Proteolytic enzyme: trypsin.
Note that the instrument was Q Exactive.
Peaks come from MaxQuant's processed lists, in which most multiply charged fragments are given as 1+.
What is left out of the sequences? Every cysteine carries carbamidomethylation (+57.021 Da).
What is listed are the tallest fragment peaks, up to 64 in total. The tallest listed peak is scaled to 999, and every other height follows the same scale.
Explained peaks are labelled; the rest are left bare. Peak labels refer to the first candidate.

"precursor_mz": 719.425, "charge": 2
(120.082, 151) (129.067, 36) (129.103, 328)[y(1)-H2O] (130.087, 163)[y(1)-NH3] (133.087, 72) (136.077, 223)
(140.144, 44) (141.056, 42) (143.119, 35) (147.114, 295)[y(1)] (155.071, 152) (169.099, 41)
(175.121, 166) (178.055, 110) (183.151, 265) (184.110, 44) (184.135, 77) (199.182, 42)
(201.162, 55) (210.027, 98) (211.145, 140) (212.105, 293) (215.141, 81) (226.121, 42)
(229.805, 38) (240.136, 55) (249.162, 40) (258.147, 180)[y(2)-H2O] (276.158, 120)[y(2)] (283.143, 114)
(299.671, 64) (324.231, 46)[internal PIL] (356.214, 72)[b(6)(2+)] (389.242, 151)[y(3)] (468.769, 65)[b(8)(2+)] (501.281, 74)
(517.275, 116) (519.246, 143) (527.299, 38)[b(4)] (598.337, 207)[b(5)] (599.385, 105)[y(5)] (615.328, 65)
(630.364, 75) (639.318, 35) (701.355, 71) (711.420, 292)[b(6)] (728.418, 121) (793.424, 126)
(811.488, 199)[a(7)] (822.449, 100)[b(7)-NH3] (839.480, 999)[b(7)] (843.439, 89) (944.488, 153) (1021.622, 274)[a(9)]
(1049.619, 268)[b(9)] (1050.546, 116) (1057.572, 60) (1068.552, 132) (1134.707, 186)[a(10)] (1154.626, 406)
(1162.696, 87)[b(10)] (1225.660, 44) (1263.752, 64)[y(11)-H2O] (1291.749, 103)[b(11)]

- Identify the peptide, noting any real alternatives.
  RLQEALQPILEK 99%

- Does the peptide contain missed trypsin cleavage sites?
  After R1; 1 in total.